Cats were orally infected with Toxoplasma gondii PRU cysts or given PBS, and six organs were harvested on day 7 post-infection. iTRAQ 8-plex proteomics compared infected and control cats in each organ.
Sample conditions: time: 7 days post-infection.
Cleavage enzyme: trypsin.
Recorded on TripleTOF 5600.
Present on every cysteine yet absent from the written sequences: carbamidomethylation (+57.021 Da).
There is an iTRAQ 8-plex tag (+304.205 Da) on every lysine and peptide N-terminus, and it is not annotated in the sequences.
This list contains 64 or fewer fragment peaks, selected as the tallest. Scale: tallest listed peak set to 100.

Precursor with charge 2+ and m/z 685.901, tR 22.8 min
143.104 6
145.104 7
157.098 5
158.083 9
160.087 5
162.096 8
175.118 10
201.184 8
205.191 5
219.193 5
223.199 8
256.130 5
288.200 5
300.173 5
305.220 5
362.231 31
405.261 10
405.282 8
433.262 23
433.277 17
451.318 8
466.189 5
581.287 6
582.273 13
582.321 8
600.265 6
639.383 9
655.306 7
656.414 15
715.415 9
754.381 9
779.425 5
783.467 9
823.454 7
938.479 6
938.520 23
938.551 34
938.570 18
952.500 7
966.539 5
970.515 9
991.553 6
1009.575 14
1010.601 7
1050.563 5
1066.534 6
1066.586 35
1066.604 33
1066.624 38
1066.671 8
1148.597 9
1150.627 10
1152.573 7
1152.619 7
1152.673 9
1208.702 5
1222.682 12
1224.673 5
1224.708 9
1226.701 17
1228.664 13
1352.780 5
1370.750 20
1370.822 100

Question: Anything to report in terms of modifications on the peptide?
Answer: No.

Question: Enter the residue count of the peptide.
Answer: Residue count: 11.

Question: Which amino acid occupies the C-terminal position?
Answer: Arginine (R)

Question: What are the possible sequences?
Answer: GAPGQPGTILR
Conf.: 0.99
Other candidates: n/a

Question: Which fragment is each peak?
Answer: {"1066.586": "b(9)-NH3", "938.551": "y(9)", "362.231": "b(1)", "433.277": "b(2)", "656.414": "y(6)", "1009.575": "y(10)", "175.118": "y(1)", "970.515": "b(8)", "715.415": "b(5)", "639.383": "y(6)-NH3", "405.282": "a(2)", "952.500": "b(8)-H2O", "991.553": "y(10)-H2O", "256.130": "int PGT", "288.200": "y(2)"}

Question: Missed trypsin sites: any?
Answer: It has none.

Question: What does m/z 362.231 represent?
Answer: The peak at m/z 362.231 is b(1): the first residue (G), charge 1+.

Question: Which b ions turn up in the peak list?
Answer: b1, b2, b5 and b8.

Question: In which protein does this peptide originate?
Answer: Fibronectin type-III domain-containing protein (HCFC1, A0ABI7VWJ8), residues 837 to 847.